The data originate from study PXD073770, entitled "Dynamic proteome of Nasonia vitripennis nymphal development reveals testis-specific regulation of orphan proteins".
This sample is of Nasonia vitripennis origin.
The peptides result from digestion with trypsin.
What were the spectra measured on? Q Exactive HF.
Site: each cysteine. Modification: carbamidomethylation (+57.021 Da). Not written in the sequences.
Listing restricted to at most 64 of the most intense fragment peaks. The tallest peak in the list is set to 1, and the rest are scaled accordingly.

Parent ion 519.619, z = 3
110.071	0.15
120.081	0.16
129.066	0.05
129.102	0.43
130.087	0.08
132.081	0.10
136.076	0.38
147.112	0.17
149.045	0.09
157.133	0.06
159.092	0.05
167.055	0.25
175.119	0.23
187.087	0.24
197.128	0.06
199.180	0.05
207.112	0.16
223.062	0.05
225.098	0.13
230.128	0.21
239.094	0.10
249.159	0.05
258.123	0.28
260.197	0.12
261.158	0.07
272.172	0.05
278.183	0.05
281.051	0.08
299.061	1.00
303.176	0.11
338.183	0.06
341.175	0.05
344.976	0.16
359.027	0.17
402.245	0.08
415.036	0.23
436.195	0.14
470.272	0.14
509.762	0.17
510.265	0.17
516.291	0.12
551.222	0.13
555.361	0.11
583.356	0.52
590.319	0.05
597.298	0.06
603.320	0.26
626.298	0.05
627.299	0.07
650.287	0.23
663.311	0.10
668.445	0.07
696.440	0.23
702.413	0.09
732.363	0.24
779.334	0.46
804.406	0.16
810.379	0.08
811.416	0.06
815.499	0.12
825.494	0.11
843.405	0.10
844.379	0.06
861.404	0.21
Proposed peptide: AREILIEESNVQR - confident
Formula: C65H113N21O23; Calculated mass: 1555.8318 Da; Intensity explained: 24%; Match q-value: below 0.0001; Measured neutral mass: 1555.835 Da
Peak assignments: y(1) = 175.119, y(2) = 303.176, y(3) = 402.245, b(4) = 470.272, y(4) = 516.291, a(5) = 555.361, b(5) = 583.356, y(5) = 603.320, a(6) = 668.445, b(6) = 696.440, y(6) = 732.363, y(7)-NH3 = 844.379, y(7) = 861.404